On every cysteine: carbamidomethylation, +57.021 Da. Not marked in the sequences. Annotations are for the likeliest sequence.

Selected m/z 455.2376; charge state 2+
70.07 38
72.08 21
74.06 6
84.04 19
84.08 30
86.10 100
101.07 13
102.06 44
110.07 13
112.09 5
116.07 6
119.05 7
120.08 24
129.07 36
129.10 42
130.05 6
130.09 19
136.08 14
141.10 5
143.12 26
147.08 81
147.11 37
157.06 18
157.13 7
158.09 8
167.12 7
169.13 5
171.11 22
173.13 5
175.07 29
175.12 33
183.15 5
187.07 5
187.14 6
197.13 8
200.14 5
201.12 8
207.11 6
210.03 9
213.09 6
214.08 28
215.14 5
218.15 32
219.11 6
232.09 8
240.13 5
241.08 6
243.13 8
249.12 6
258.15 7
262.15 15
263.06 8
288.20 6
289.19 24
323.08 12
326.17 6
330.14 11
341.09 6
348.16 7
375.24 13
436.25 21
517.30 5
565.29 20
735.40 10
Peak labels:
- y1+ +K, 147.11
- y2+ +A, 218.15
- y3+ +A, 289.19
- y4+ +F, 436.25
- y5+ +E, 565.29
- y7+ +GL, 735.40
- b2+ +SS, 175.07
- b3+ +G, 232.09
- y1-H2O+, 129.10
- y1-NH3+, 130.09
- y2-H2O+, 200.14
- y2-NH3+, 201.12
- b2-H2O+, 157.06
- b3-H2O+, 214.08
- a2+, 147.08
- GL-CO internal, 143.12
- GL internal, 171.11
- LE-CO internal, 215.14
- FA internal, 219.11
- SGL-H2O internal, 240.13
- LE internal, 243.13
- SGL internal, 258.15
- EFA-H2O internal, 330.14
- EFA internal, 348.16
- imm(E-H2O), 84.04
- imm(K-NH3), 84.08
- imm(L/I), 86.10
- imm(E), 102.06
- imm(F), 120.08
Leading candidate: SSGLEFAAK - 99%
PTMs: none
Molecular formula: C40H64N10O14
Precursor error: +0.3 ppm
Backbone bonds with an ion: 7 of 8
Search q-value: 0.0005
From protein: Striated muscle-specific serine/threonine-protein kinase (Speg, Q62407)

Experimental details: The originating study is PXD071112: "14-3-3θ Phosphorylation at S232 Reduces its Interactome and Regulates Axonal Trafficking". Material from Mus musculus was analysed. Recorded for this sample: material: cerebral cortex; genotype: 14-3-3θ S232A knock-in; sex: male; time: 3 months of age; extract: anti-14-3-3θ immunoprecipitation. Proteins were digested with trypsin. MS instrument: LTQ Orbitrap Velos | fragmentation: HCD.